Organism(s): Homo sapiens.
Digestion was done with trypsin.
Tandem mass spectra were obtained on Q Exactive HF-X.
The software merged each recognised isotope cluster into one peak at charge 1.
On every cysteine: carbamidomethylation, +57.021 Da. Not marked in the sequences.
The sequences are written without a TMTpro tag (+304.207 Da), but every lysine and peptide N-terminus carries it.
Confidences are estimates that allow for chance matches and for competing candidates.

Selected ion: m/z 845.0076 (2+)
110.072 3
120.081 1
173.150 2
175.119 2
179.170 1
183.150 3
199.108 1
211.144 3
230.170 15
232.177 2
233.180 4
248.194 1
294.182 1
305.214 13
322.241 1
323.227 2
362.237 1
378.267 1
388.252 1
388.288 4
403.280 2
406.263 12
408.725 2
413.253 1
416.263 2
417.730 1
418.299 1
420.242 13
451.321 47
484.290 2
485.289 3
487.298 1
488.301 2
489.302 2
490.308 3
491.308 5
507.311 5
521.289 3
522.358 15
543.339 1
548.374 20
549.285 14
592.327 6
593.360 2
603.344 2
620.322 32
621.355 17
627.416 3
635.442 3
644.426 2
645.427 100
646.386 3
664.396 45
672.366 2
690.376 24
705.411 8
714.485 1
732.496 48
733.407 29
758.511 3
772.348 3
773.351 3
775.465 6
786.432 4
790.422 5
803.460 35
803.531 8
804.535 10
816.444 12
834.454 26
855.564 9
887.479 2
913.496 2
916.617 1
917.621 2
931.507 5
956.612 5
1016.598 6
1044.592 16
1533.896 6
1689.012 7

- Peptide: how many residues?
  A total of 10 residues.

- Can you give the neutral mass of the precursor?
  That works out to 1688.001 Da: (m/z − 1.00728) × 2.

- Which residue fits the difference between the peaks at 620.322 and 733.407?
  The interval measures 113.085 and matches leucine or isoleucine (L/I), residue mass 113.084.

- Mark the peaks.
  y1 at 451.321; y2 at 548.374; y3 at 645.427; y4 at 758.511; y5 at 855.564; y6 at 956.612; b1 at 420.242; b2 at 549.285; b3 at 620.322; b4 at 733.407; b5 at 834.454; b6 at 931.507; b7 at 1044.592; y3-H2O at 627.416; b5-H2O at 816.444; b6-H2O at 913.496; a2 at 521.289; a3 at 592.327; a4 at 705.411; a7 at 1016.598; precursor at 1689.012; internal PL-CO at 183.150; internal TP at 199.108; internal PL at 211.144; whole tag at 305.214

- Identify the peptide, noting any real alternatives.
  DEAITPLPPK
Assignment confidence: near certain, 99%

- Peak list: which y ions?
  y1, y2, y3, y4, y5 and y6.